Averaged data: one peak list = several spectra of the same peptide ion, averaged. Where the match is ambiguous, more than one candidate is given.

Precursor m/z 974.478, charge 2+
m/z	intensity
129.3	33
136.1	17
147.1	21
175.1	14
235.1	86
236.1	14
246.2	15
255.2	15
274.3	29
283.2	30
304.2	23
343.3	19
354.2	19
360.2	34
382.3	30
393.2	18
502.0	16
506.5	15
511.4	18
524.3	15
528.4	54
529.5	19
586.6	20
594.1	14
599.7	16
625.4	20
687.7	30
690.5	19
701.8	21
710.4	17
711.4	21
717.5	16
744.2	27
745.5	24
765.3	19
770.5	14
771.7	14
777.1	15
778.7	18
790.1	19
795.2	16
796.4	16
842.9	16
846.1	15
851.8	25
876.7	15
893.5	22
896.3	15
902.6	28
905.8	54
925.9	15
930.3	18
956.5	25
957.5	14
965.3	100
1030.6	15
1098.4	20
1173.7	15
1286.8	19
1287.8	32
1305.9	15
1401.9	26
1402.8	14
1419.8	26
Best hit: HPSAHMLQQFQN(+0.98)PANVK (tentative) or HPSAHMLQQFQ(+0.98)NPANVK (doubtful) or HPSAHMLQQ(+0.98)FQNPANVK (doubtful) or HPSAHMLQ(+0.98)QFQNPANVK (doubtful)
Fragment matches (top candidate):
ion	m/z
y1	147.1
y2	246.2
y3	360.2
y5	528.4
y11	1287.8
y13(2+)	778.7
y16(2+)	905.8
b2	235.1
b4	393.2
b8	902.6
b9	1030.6
b11	1305.9
b14(2+)	795.2
y1-H2O	129.3
y3-NH3	343.3
y5-NH3	511.4
y6-H2O	625.4
b3-H2O	304.2
prec-H2O(2+)	965.3
y5 iso1	529.5

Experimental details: The biological source of the sample is Zea mays. Which fragmentation method? HCD. Expect fragment mass errors of up to 0.5 m/z.